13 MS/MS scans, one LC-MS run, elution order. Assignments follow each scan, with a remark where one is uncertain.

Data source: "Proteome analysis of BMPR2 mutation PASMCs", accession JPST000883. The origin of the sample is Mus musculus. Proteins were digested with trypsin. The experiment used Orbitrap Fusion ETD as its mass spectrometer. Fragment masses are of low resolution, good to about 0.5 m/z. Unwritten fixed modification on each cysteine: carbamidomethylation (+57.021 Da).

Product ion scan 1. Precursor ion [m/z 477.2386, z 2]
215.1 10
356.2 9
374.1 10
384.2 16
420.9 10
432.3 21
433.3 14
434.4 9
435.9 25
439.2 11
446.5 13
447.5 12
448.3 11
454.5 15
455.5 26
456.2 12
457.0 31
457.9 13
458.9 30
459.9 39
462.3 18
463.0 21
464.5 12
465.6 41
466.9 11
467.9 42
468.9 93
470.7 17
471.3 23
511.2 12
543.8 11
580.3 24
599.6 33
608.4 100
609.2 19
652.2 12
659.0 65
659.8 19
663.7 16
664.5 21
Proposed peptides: {"WGAQHAGAR": 0.90}
Formula: C41H60N16O11 | Cleavages seen: 2 of 8
Fragment assignments:
215.1 10 unassigned
356.2 9 unassigned
374.1 10 y4
384.2 16 unassigned
420.9 10 unassigned
432.3 21 unassigned
433.3 14 unassigned
434.4 9 unassigned
435.9 25 unassigned
439.2 11 unassigned
446.5 13 unassigned
447.5 12 unassigned
448.3 11 unassigned
454.5 15 unassigned
455.5 26 unassigned
456.2 12 unassigned
457.0 31 unassigned
457.9 13 unassigned
458.9 30 unassigned
459.9 39 unassigned
462.3 18 unassigned
463.0 21 unassigned
464.5 12 unassigned
465.6 41 unassigned
466.9 11 unassigned
467.9 42 prec-H2O++
468.9 93 unassigned
470.7 17 unassigned
471.3 23 unassigned
511.2 12 y5
543.8 11 unassigned
580.3 24 b5
599.6 33 unassigned
608.4 100 unassigned
609.2 19 unassigned
652.2 12 unassigned
659.0 65 unassigned
659.8 19 unassigned
663.7 16 unassigned
664.5 21 unassigned

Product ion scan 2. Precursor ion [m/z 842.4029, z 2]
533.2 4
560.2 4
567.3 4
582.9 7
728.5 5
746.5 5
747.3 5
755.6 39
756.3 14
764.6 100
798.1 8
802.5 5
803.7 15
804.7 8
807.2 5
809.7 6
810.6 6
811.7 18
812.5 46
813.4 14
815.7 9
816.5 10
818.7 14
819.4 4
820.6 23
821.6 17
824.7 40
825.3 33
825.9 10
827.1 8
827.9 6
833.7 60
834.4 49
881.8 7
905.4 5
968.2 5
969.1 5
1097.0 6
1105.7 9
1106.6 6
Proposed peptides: {"RMFGGSGTSSRPSSNR": 0.90}
Formula: C66H110N26O24S | Cleavages seen: 3 of 15 | Organism: Mus musculus
Fragment assignments:
533.2 4 unassigned
560.2 4 y5
567.3 4 unassigned
582.9 7 unassigned
728.5 5 unassigned
746.5 5 unassigned
747.3 5 unassigned
755.6 39 b15++ or y15-H2O++
756.3 14 unassigned
764.6 100 y15++
798.1 8 unassigned
802.5 5 unassigned
803.7 15 y7
804.7 8 y7 isotope
807.2 5 unassigned
809.7 6 unassigned
810.6 6 unassigned
811.7 18 unassigned
812.5 46 unassigned
813.4 14 unassigned
815.7 9 unassigned
816.5 10 unassigned
818.7 14 unassigned
819.4 4 unassigned
820.6 23 unassigned
821.6 17 unassigned
824.7 40 unassigned
825.3 33 unassigned
825.9 10 unassigned
827.1 8 unassigned
827.9 6 unassigned
833.7 60 prec-H2O++
834.4 49 prec-NH3++
881.8 7 unassigned
905.4 5 unassigned
968.2 5 unassigned
969.1 5 unassigned
1097.0 6 unassigned
1105.7 9 unassigned
1106.6 6 unassigned

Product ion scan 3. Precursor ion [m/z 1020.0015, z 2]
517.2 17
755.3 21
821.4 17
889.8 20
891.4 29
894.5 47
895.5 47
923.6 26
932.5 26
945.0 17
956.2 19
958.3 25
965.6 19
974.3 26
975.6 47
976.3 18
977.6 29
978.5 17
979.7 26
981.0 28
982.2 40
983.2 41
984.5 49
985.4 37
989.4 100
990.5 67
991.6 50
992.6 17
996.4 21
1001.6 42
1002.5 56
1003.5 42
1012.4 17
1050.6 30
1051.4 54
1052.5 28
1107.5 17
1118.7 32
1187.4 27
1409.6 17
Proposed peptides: {"KLQEMSSKTDSATDTTAPK": 0.90}
Formula: C83H143N23O34S | Cleavages seen: 5 of 18 | Organism: Mus musculus
Fragment assignments:
517.2 17 y5
755.3 21 unassigned
821.4 17 unassigned
889.8 20 unassigned
891.4 29 y9
894.5 47 unassigned
895.5 47 unassigned
923.6 26 unassigned
932.5 26 b8
945.0 17 unassigned
956.2 19 y18++
958.3 25 unassigned
965.6 19 unassigned
974.3 26 unassigned
975.6 47 unassigned
976.3 18 unassigned
977.6 29 unassigned
978.5 17 unassigned
979.7 26 unassigned
981.0 28 unassigned
982.2 40 unassigned
983.2 41 unassigned
984.5 49 unassigned
985.4 37 unassigned
989.4 100 unassigned
990.5 67 unassigned
991.6 50 unassigned
992.6 17 unassigned
996.4 21 unassigned
1001.6 42 unassigned
1002.5 56 unassigned
1003.5 42 unassigned
1012.4 17 unassigned
1050.6 30 unassigned
1051.4 54 unassigned
1052.5 28 unassigned
1107.5 17 y11
1118.7 32 unassigned
1187.4 27 unassigned
1409.6 17 y14

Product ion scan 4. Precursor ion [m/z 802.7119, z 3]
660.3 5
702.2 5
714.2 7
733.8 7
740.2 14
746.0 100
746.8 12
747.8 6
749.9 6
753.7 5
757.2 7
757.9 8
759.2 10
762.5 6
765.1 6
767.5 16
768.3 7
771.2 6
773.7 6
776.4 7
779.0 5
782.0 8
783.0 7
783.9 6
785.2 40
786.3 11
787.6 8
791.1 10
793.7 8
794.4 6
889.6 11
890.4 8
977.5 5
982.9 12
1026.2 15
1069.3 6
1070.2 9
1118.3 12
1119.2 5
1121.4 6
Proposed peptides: {"GNPSSSVEDHIEYHGHKGSAAAR": 0.90}
Formula: C100H152N34O36 | Cleavages seen: 6 of 22 | Organism: Mus musculus
Fragment assignments:
660.3 5 y7
702.2 5 unassigned
714.2 7 unassigned
733.8 7 unassigned
740.2 14 unassigned
746.0 100 y21+++
746.8 12 unassigned
747.8 6 unassigned
749.9 6 unassigned
753.7 5 unassigned
757.2 7 unassigned
757.9 8 unassigned
759.2 10 unassigned
762.5 6 unassigned
765.1 6 unassigned
767.5 16 y14++
768.3 7 unassigned
771.2 6 unassigned
773.7 6 unassigned
776.4 7 unassigned
779.0 5 unassigned
782.0 8 unassigned
783.0 7 unassigned
783.9 6 unassigned
785.2 40 unassigned
786.3 11 unassigned
787.6 8 unassigned
791.1 10 unassigned
793.7 8 unassigned
794.4 6 unassigned
889.6 11 y16++
890.4 8 unassigned
977.5 5 unassigned
982.9 12 y18++
1026.2 15 y19++
1069.3 6 unassigned
1070.2 9 unassigned
1118.3 12 y21++
1119.2 5 unassigned
1121.4 6 unassigned

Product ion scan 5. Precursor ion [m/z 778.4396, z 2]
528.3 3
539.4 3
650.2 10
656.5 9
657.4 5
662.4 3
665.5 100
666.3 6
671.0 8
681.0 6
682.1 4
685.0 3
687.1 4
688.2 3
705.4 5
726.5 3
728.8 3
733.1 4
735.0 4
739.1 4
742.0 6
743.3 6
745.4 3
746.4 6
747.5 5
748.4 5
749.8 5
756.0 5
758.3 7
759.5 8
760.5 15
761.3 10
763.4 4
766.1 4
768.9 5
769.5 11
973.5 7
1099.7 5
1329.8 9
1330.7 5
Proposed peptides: {"IIPTSASKTEAPAAAK": 0.90}
Formula: C68H118N18O23 | Cleavages seen: 4 of 15 | Organism: Mus musculus
Fragment assignments:
528.3 3 y6
539.4 3 unassigned
650.2 10 unassigned
656.5 9 y14-H2O++
657.4 5 y7
662.4 3 unassigned
665.5 100 y14++
666.3 6 unassigned
671.0 8 unassigned
681.0 6 unassigned
682.1 4 unassigned
685.0 3 unassigned
687.1 4 unassigned
688.2 3 unassigned
705.4 5 unassigned
726.5 3 unassigned
728.8 3 unassigned
733.1 4 unassigned
735.0 4 unassigned
739.1 4 unassigned
742.0 6 unassigned
743.3 6 unassigned
745.4 3 unassigned
746.4 6 unassigned
747.5 5 unassigned
748.4 5 unassigned
749.8 5 unassigned
756.0 5 unassigned
758.3 7 unassigned
759.5 8 unassigned
760.5 15 unassigned
761.3 10 unassigned
763.4 4 unassigned
766.1 4 unassigned
768.9 5 unassigned
769.5 11 prec-H2O++
973.5 7 unassigned
1099.7 5 b11
1329.8 9 y14
1330.7 5 y14 isotope

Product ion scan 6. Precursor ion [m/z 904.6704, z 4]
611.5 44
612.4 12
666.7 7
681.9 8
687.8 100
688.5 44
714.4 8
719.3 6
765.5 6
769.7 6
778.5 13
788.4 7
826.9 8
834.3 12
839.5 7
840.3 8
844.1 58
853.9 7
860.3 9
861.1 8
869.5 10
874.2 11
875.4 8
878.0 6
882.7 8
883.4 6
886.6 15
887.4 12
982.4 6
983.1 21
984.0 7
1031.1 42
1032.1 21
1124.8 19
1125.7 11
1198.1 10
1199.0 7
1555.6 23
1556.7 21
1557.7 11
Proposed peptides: {"DEPAEQGELKEEAEPPAEETSQPPPSEPKGDAAR": 0.90}
Formula: C151H235N41O62 | Cleavages seen: 5 of 33 | Organism: Mus musculus
Fragment assignments:
611.5 44 y12++
612.4 12 unassigned
666.7 7 unassigned
681.9 8 unassigned
687.8 100 y20+++
688.5 44 unassigned
714.4 8 y7
719.3 6 unassigned
765.5 6 unassigned
769.7 6 unassigned
778.5 13 b14++
788.4 7 unassigned
826.9 8 b15++
834.3 12 unassigned
839.5 7 unassigned
840.3 8 unassigned
844.1 58 unassigned
853.9 7 unassigned
860.3 9 unassigned
861.1 8 unassigned
869.5 10 unassigned
874.2 11 unassigned
875.4 8 unassigned
878.0 6 unassigned
882.7 8 unassigned
883.4 6 y25+++
886.6 15 unassigned
887.4 12 unassigned
982.4 6 y19++
983.1 21 unassigned
984.0 7 unassigned
1031.1 42 y20++
1032.1 21 unassigned
1124.8 19 unassigned
1125.7 11 unassigned
1198.1 10 b22++
1199.0 7 unassigned
1555.6 23 b14
1556.7 21 b14 isotope
1557.7 11 unassigned

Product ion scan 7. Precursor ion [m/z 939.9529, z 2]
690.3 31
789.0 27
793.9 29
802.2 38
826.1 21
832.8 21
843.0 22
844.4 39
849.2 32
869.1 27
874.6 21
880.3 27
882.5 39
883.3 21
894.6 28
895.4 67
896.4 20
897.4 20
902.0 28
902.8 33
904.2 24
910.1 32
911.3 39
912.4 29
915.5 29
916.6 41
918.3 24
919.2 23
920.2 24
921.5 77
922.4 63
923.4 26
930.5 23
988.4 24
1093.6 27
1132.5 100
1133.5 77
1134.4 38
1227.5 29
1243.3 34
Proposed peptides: {"IYQGSSGSYFVKDSQGR": 0.90}
Formula: C82H123N23O28 | Cleavages seen: 3 of 16 | Organism: Mus musculus
Fragment assignments:
690.3 31 y6
789.0 27 unassigned
793.9 29 unassigned
802.2 38 y15++
826.1 21 unassigned
832.8 21 unassigned
843.0 22 unassigned
844.4 39 unassigned
849.2 32 unassigned
869.1 27 unassigned
874.6 21 unassigned
880.3 27 unassigned
882.5 39 unassigned
883.3 21 unassigned
894.6 28 unassigned
895.4 67 unassigned
896.4 20 unassigned
897.4 20 unassigned
902.0 28 unassigned
902.8 33 unassigned
904.2 24 unassigned
910.1 32 unassigned
911.3 39 unassigned
912.4 29 unassigned
915.5 29 unassigned
916.6 41 unassigned
918.3 24 unassigned
919.2 23 unassigned
920.2 24 unassigned
921.5 77 unassigned
922.4 63 unassigned
923.4 26 unassigned
930.5 23 unassigned
988.4 24 unassigned
1093.6 27 unassigned
1132.5 100 unassigned
1133.5 77 unassigned
1134.4 38 unassigned
1227.5 29 unassigned
1243.3 34 y11

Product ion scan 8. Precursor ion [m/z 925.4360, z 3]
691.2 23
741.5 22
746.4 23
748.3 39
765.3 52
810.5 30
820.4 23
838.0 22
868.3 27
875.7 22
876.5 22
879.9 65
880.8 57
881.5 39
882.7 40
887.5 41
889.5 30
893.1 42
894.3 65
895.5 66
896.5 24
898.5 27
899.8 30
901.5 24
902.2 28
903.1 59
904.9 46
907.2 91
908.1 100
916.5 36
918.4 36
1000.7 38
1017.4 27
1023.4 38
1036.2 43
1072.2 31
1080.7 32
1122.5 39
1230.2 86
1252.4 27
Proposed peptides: {"WESDDAASQTGHGVSTQVGLGGQPHPR": 0.90}
Formula: C116H176N38O42 | Cleavages seen: 9 of 26 | Organism: Mus musculus
Fragment assignments:
691.2 23 y6 or y21+++
741.5 22 unassigned
746.4 23 unassigned
748.3 39 y7
765.3 52 b15++
810.5 30 unassigned
820.4 23 y25+++
838.0 22 unassigned
868.3 27 unassigned
875.7 22 unassigned
876.5 22 unassigned
879.9 65 unassigned
880.8 57 unassigned
881.5 39 unassigned
882.7 40 unassigned
887.5 41 unassigned
889.5 30 unassigned
893.1 42 y18++
894.3 65 unassigned
895.5 66 unassigned
896.5 24 unassigned
898.5 27 unassigned
899.8 30 unassigned
901.5 24 y9-NH3
902.2 28 unassigned
903.1 59 unassigned
904.9 46 unassigned
907.2 91 unassigned
908.1 100 unassigned
916.5 36 unassigned
918.4 36 y9
1000.7 38 y20++
1017.4 27 y10
1023.4 38 unassigned
1036.2 43 y21++
1072.2 31 unassigned
1080.7 32 unassigned
1122.5 39 unassigned
1230.2 86 y25++
1252.4 27 b25++

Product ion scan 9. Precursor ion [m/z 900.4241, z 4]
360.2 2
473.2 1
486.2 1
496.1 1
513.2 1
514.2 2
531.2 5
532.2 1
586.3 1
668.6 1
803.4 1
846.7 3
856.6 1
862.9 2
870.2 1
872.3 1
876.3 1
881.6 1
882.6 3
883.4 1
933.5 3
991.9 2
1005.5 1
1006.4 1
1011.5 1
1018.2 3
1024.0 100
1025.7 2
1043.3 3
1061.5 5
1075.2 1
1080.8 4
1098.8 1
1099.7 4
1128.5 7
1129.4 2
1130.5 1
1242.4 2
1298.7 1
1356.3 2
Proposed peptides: {"SESNLPSSSSSESGPHRPCLKEDAGEDTALLGAGR": 0.90}
Formula: C145H236N46O59S | Cleavages seen: 5 of 34 | Organism: Mus musculus
Fragment assignments:
360.2 2 unassigned
473.2 1 unassigned
486.2 1 unassigned
496.1 1 unassigned
513.2 1 unassigned
514.2 2 unassigned
531.2 5 b5
532.2 1 b5 isotope
586.3 1 unassigned
668.6 1 unassigned
803.4 1 unassigned
846.7 3 unassigned
856.6 1 unassigned
862.9 2 unassigned
870.2 1 unassigned
872.3 1 unassigned
876.3 1 unassigned
881.6 1 unassigned
882.6 3 unassigned
883.4 1 unassigned
933.5 3 unassigned
991.9 2 unassigned
1005.5 1 unassigned
1006.4 1 unassigned
1011.5 1 unassigned
1018.2 3 unassigned
1024.0 100 unassigned
1025.7 2 unassigned
1043.3 3 unassigned
1061.5 5 y31+++
1075.2 1 unassigned
1080.8 4 b31+++
1098.8 1 unassigned
1099.7 4 b32+++
1128.5 7 y33+++
1129.4 2 unassigned
1130.5 1 unassigned
1242.4 2 unassigned
1298.7 1 unassigned
1356.3 2 unassigned

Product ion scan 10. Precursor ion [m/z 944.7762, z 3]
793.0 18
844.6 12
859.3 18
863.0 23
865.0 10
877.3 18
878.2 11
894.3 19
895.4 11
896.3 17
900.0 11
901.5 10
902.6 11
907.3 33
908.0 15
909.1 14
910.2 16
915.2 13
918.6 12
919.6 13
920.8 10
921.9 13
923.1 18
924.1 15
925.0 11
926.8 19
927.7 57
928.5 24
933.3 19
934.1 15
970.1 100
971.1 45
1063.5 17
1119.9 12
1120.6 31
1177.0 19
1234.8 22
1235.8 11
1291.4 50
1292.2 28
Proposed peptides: {"NHNDLNSVPQEPYRFSETAQQAMR": 0.90}
Formula: C119H182N38O41S | Cleavages seen: 3 of 23 | Organism: Mus musculus
Fragment assignments:
793.0 18 y13++
844.6 12 unassigned
859.3 18 unassigned
863.0 23 unassigned
865.0 10 unassigned
877.3 18 unassigned
878.2 11 unassigned
894.3 19 b8
895.4 11 b8 isotope
896.3 17 unassigned
900.0 11 unassigned
901.5 10 unassigned
902.6 11 unassigned
907.3 33 unassigned
908.0 15 unassigned
909.1 14 unassigned
910.2 16 unassigned
915.2 13 unassigned
918.6 12 unassigned
919.6 13 unassigned
920.8 10 unassigned
921.9 13 unassigned
923.1 18 unassigned
924.1 15 unassigned
925.0 11 unassigned
926.8 19 unassigned
927.7 57 unassigned
928.5 24 unassigned
933.3 19 unassigned
934.1 15 unassigned
970.1 100 y16++
971.1 45 unassigned
1063.5 17 unassigned
1119.9 12 unassigned
1120.6 31 unassigned
1177.0 19 unassigned
1234.8 22 unassigned
1235.8 11 unassigned
1291.4 50 y22++
1292.2 28 unassigned

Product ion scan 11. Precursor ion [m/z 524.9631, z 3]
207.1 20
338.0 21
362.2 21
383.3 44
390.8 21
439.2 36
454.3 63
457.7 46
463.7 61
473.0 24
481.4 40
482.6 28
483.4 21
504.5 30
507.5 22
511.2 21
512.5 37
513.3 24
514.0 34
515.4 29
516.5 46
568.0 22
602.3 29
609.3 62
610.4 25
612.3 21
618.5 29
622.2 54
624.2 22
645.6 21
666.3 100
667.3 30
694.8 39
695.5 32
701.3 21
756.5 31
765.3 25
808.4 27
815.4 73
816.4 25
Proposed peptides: {"LAPATGTPVVGGLTYR": 0.99}
Formula: C71H117N19O21 | Cleavages seen: 7 of 15 | Organism: Mus musculus
Fragment assignments:
207.1 20 unassigned
338.0 21 y2
362.2 21 unassigned
383.3 44 y7++
390.8 21 unassigned
439.2 36 y3
454.3 63 b10++
457.7 46 unassigned
463.7 61 unassigned
473.0 24 unassigned
481.4 40 y9++
482.6 28 unassigned
483.4 21 unassigned
504.5 30 unassigned
507.5 22 unassigned
511.2 21 b6 or b12++
512.5 37 unassigned
513.3 24 unassigned
514.0 34 unassigned
515.4 29 unassigned
516.5 46 unassigned
568.0 22 b13++
602.3 29 unassigned
609.3 62 y5
610.4 25 y5 isotope
612.3 21 b7
618.5 29 b14++
622.2 54 unassigned
624.2 22 unassigned
645.6 21 unassigned
666.3 100 y6
667.3 30 y6 isotope
694.8 39 y14++
695.5 32 unassigned
701.3 21 unassigned
756.5 31 unassigned
765.3 25 y7
808.4 27 b9
815.4 73 unassigned
816.4 25 unassigned

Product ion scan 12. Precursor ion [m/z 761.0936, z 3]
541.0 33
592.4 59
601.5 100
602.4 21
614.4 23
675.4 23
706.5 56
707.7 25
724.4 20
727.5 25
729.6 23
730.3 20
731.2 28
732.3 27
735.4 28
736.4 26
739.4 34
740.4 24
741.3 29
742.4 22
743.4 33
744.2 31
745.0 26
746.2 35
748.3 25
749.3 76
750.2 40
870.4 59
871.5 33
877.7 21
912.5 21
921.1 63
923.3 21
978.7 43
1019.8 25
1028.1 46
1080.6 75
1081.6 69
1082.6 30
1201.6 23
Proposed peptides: {"RPPPAPPGAVSSSPLPVPVYAPK": 0.60}
Fragment assignments:
541.0 33 y10++
592.4 59 unassigned
601.5 100 b13++
602.4 21 unassigned
614.4 23 unassigned
675.4 23 unassigned
706.5 56 b15++
707.7 25 unassigned
724.4 20 unassigned
727.5 25 unassigned
729.6 23 unassigned
730.3 20 unassigned
731.2 28 unassigned
732.3 27 unassigned
735.4 28 unassigned
736.4 26 unassigned
739.4 34 unassigned
740.4 24 unassigned
741.3 29 unassigned
742.4 22 unassigned
743.4 33 unassigned
744.2 31 unassigned
745.0 26 unassigned
746.2 35 unassigned
748.3 25 unassigned
749.3 76 unassigned
750.2 40 unassigned
870.4 59 y8
871.5 33 y8 isotope
877.7 21 unassigned
912.5 21 a10
921.1 63 unassigned
923.3 21 unassigned
978.7 43 unassigned
1019.8 25 b21++
1028.1 46 unassigned
1080.6 75 y10
1081.6 69 unassigned
1082.6 30 unassigned
1201.6 23 b13

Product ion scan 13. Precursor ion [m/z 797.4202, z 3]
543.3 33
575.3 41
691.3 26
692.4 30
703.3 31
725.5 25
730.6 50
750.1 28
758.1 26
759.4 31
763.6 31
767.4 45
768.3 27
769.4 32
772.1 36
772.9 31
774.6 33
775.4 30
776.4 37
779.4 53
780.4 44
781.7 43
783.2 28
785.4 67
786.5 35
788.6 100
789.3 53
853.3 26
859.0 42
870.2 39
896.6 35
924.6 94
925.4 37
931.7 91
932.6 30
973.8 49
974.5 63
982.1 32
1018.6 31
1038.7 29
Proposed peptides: {"SLDKVMETQAQVDELKGIMVR": 0.90}
Formula: C101H176N28O34S2 | Cleavages seen: 4 of 20 | Organism: Mus musculus
Fragment assignments:
543.3 33 b5
575.3 41 y5
691.3 26 unassigned
692.4 30 unassigned
703.3 31 y6
725.5 25 unassigned
730.6 50 unassigned
750.1 28 unassigned
758.1 26 unassigned
759.4 31 unassigned
763.6 31 unassigned
767.4 45 unassigned
768.3 27 unassigned
769.4 32 unassigned
772.1 36 unassigned
772.9 31 unassigned
774.6 33 unassigned
775.4 30 unassigned
776.4 37 unassigned
779.4 53 unassigned
780.4 44 unassigned
781.7 43 unassigned
783.2 28 unassigned
785.4 67 unassigned
786.5 35 unassigned
788.6 100 unassigned
789.3 53 unassigned
853.3 26 unassigned
859.0 42 y15++
870.2 39 unassigned
896.6 35 unassigned
924.6 94 y16++
925.4 37 unassigned
931.7 91 unassigned
932.6 30 unassigned
973.8 49 unassigned
974.5 63 unassigned
982.1 32 unassigned
1018.6 31 unassigned
1038.7 29 unassigned